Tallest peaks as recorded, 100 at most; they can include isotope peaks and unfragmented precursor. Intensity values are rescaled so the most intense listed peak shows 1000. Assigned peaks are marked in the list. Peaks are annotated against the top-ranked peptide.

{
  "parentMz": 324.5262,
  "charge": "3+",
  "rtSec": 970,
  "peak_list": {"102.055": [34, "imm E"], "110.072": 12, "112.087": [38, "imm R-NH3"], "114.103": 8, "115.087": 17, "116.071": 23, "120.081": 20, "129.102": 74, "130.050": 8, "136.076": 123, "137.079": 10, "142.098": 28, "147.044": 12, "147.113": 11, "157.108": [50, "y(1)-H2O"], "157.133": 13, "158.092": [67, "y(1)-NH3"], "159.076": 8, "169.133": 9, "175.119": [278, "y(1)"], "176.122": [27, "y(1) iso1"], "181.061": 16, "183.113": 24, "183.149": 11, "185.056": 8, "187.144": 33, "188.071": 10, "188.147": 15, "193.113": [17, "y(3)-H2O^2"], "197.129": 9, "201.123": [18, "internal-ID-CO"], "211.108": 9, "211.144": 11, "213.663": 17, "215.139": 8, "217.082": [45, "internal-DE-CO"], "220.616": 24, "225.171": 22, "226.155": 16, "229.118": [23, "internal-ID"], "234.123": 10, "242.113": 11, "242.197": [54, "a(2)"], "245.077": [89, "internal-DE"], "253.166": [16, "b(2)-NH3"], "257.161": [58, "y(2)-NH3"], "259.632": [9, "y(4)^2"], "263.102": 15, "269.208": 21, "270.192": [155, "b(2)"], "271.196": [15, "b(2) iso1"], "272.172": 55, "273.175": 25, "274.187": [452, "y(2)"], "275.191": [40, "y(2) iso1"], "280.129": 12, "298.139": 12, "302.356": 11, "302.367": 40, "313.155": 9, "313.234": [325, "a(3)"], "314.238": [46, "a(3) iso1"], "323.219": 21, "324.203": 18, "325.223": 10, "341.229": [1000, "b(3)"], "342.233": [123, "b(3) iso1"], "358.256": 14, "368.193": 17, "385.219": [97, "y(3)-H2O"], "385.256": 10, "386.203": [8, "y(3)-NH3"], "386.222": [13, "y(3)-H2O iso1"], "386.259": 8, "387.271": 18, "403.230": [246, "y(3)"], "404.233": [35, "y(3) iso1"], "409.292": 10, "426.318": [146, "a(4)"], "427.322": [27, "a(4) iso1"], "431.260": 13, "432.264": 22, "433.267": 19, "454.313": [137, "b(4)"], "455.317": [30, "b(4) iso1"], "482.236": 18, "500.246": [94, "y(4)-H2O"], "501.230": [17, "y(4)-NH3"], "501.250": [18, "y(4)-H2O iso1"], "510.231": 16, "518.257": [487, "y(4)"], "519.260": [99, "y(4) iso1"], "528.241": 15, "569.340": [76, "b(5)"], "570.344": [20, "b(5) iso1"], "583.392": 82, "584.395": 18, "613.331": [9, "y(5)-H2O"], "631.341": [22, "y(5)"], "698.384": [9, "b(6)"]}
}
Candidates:
* RLAIDEVR, very high, 99%
Error: +0.8 ppm
Explained intensity: 80%
Bond coverage: 6 of 7
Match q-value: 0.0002

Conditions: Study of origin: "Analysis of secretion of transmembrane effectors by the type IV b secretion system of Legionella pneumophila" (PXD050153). The analysed material came from Legionella pneumophila. For digestion, trypsin was used. MS2 spectra: HCD, acquired on Q Exactive.